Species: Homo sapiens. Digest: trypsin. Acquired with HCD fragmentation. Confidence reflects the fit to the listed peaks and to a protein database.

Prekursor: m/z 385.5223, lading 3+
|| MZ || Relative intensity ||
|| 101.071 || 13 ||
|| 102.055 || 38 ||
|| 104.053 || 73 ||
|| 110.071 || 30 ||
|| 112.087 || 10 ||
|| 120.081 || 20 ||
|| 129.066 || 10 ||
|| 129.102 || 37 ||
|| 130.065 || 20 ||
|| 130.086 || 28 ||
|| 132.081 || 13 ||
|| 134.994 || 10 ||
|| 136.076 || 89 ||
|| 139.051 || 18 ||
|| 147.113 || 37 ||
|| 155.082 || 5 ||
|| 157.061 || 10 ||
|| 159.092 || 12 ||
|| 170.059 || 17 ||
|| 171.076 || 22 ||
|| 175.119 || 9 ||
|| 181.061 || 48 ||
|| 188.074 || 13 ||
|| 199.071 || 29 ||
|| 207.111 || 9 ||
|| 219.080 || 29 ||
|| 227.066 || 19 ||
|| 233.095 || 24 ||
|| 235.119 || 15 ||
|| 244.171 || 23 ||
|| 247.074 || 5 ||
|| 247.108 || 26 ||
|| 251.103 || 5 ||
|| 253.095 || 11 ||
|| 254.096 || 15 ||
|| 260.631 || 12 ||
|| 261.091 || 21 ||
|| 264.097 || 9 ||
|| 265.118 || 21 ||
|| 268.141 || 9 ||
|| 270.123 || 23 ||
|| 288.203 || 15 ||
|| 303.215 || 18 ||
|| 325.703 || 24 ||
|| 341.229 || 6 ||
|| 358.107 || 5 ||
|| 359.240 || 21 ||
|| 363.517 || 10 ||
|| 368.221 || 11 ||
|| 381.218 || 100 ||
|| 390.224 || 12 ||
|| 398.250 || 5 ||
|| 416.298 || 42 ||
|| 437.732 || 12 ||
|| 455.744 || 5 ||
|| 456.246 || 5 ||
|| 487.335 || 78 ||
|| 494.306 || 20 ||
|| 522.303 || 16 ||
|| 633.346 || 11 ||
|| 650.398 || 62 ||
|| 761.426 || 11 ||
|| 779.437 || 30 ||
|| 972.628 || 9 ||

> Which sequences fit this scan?
EDMEYALRK, probability 0.99

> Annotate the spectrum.
102.06 is a1 | 104.05 is M immonium | 112.09 is R-NH3 immonium | 129.10 is y1-H2O | 130.09 is y1-NH3 | 136.08 is Y immonium | 147.11 is y1 | 219.08 is internal DM-CO | 227.07 is b2-H2O | 233.10 is internal ME-CO | 244.17 is y4++ | 247.07 is internal DM | 261.09 is internal ME | 303.22 is y2 | 325.70 is y5++ | 341.23 is internal ALR | 358.11 is b3-H2O | 381.22 is y6-H2O++ | 390.22 is y6++ | 416.30 is y3 | 455.74 is y7++ | 456.25 is y7++ isotope | 487.34 is y4 | 650.40 is y5 | 761.43 is y6-H2O | 779.44 is y6

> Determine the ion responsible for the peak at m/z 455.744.
m/z 455.744 is labelled y7++, which refers to the last 7 residues (MEYALRK), charge 2+.

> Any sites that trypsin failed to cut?
n = 1; after R8.

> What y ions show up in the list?
y1, y2, y3, y4, y5, y6 and y7.

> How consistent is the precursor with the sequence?
theoretical_mz=385.5219; error=+1.1 ppm.